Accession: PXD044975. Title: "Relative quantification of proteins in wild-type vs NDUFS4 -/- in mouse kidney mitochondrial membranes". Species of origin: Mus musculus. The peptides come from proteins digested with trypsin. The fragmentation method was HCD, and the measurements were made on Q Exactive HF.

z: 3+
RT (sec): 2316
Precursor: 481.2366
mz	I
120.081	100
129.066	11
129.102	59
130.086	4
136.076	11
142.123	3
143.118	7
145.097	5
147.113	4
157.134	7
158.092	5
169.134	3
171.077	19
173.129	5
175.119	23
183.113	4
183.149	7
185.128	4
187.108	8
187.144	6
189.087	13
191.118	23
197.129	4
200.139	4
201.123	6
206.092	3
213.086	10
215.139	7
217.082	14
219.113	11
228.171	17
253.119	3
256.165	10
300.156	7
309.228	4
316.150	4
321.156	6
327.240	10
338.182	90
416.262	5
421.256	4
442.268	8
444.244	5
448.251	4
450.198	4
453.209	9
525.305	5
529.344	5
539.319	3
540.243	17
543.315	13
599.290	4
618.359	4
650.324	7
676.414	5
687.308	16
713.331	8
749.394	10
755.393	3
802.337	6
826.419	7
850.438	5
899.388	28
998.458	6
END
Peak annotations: 120.081 (imm F), 136.076 (imm Y), 158.092 (y1-17), 169.134 (int VP-28), 175.119 (y1), 189.087 (a2), 197.129 (int VP), 213.086 (int PD), 217.082 (b2), 228.171 (int VK), 316.150 (b3), 321.156 (y2-17), 327.240 (int VKV), 338.182 (y2), 442.268 (int DVKV), 444.244 (b4), 450.198 (y7^2+), 453.209 (y3), 525.305 (b5-18), 540.243 (y4), 543.315 (b5), 687.308 (y5), 755.393 (b7), 802.337 (y6), 899.388 (y7), 998.458 (y8)
Shortlist:
  TDVKVPDFSDYR [near certain, 99%]
Monoisotopic mass: 1440.6885 Da
Precursor error: -0.4 ppm
Backbone bonds with an ion: 10 of 11
Protein's organism: Mus musculus
Neutral mass: 1440.688 Da
Specificity: one end was not made by the enzyme